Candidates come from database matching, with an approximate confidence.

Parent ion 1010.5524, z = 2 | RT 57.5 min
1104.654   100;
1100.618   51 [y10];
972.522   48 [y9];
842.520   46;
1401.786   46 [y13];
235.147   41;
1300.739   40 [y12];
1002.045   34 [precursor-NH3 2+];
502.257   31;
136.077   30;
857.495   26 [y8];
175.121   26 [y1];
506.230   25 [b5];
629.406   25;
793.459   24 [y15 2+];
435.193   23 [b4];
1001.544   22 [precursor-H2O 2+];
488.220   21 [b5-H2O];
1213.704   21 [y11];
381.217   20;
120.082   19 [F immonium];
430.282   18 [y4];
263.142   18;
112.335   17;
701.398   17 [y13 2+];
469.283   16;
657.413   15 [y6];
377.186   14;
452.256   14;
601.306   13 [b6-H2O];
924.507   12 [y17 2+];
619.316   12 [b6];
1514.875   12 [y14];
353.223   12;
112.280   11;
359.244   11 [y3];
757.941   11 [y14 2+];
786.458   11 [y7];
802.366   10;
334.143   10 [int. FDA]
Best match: ATFDALTSLKDAEQVAALR - very high, 99%
Modifications: none | Explained intensity: 58% | Cleavages seen: 14 of 18 | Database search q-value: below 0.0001 | Protein match: Small ribosomal subunit protein uS5 (rpsE, A0AB35FZU4) | Taxon: Leuconostoc gelidum | Precursor neutral mass: 2019.090 Da | Order not fixed by the main ion series: A1-T2, F3-D4, Q14-V15, A17-L18

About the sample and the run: Recorded for this sample: material: bacterial cells; medium: meat simulation medium; time: exponential growth phase. Protein cleavage by trypsin. Acquired on Q Exactive HF-X with HCD.